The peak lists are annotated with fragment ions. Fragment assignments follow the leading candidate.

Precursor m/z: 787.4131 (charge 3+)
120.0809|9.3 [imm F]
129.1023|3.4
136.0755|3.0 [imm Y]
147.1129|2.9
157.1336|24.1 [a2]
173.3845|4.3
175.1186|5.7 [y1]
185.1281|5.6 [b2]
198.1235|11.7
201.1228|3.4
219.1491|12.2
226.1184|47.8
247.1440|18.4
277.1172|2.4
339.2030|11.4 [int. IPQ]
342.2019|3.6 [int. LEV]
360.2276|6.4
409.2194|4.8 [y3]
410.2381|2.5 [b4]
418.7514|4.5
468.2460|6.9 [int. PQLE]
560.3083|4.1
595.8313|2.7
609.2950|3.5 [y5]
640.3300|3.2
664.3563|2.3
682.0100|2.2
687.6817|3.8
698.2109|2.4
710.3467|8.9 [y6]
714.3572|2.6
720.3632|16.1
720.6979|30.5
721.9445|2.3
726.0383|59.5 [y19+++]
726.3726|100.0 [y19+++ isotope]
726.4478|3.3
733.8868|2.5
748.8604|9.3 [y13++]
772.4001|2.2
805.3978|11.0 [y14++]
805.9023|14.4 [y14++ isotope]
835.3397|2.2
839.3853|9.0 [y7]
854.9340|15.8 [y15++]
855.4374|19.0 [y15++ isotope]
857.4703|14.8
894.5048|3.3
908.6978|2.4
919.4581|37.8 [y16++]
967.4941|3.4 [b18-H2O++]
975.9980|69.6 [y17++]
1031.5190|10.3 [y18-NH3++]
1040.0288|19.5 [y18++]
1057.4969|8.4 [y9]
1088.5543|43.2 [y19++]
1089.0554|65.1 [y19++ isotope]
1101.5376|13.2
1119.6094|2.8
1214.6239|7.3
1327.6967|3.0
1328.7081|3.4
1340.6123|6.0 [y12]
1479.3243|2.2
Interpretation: AIPQLEVIRPADAFETAEAYR, very high
Mods: none
Precursor error: +0.1 ppm
Bond coverage: 14 of 20
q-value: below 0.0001
Measured neutral mass: 2359.217 Da
Stretches of unproven order: A1-I2, P10-D12, A13-F14, A17-E18, A19-Y20

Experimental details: Recorded for this sample: organism: human gut microbiota; material: fecal microbes (stool). Proteolysis: trypsin. Fragment spectra were generated by HCD and measured on Orbitrap Fusion.